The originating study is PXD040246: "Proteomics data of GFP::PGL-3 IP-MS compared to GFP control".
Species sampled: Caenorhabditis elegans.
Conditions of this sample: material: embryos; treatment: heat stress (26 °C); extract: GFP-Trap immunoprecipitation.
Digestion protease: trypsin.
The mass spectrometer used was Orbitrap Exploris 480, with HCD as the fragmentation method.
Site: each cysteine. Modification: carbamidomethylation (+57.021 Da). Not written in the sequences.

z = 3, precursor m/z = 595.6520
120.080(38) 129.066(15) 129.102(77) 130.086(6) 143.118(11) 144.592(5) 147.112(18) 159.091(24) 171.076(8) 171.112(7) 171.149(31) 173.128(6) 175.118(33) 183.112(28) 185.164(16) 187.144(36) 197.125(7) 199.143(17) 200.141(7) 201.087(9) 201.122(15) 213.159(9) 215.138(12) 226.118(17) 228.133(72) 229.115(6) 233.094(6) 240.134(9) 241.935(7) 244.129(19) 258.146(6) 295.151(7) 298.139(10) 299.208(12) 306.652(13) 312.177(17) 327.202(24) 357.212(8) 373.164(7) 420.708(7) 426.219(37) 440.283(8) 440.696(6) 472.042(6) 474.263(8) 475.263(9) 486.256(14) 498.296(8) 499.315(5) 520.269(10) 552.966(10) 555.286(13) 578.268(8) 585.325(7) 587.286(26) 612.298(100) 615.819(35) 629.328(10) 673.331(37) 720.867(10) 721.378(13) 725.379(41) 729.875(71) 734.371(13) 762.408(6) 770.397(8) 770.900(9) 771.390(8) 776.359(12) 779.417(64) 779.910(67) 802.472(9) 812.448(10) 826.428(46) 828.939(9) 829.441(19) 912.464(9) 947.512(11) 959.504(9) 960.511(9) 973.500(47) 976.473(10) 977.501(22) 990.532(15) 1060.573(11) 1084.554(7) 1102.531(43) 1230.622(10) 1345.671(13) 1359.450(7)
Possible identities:
  GAVVIDKEFTIWNHR, probability 0.99
Mods: none
Elemental formula: C82H125N23O22
Monoisotopic mass: 1783.9370 Da
Share of listed intensity explained: 66%
Protein's organism: Caenorhabditis elegans
Precursor neutral mass: 1783.934 Da
Order not fixed by the main ion series: G1-A2
Peak assignments: 120.080 Imm-F | 129.066 b2 | 143.118 internal AV-CO | 159.091 Imm-W | 171.112 internal AV | 171.149 internal VV-CO | 175.118 y1 | 185.164 internal VI-CO | 187.144 internal TI-CO | 199.143 internal VV | 200.141 a3 | 213.159 internal VI | 215.138 internal TI | 228.133 b3 | 240.134 internal KE-H2O | 244.129 internal DK | 258.146 internal KE | 295.151 y2-NH3 | 298.139 y4-NH3(2+) | 299.208 a4 | 306.652 y4(2+) | 312.177 y2 | 327.202 b4 | 357.212 internal IDK | 426.219 y3 | 440.283 b5 | 486.256 internal IDKE | 552.966 y13(3+) | 612.298 y4 | 615.819 y9(2+) | 673.331 y10(2+) | 720.867 y11-H2O(2+) | 725.379 y5 | 729.875 y11(2+) | 770.397 y12-H2O(2+) | 770.900 y12-NH3(2+) | 779.417 y12(2+) | 812.448 b8 | 826.428 y6 | 828.939 y13(2+) | 959.504 b9 | 960.511 b9 13C | 973.500 y7 | 1060.573 b10 | 1102.531 y8 | 1230.622 y9 | 1345.671 y10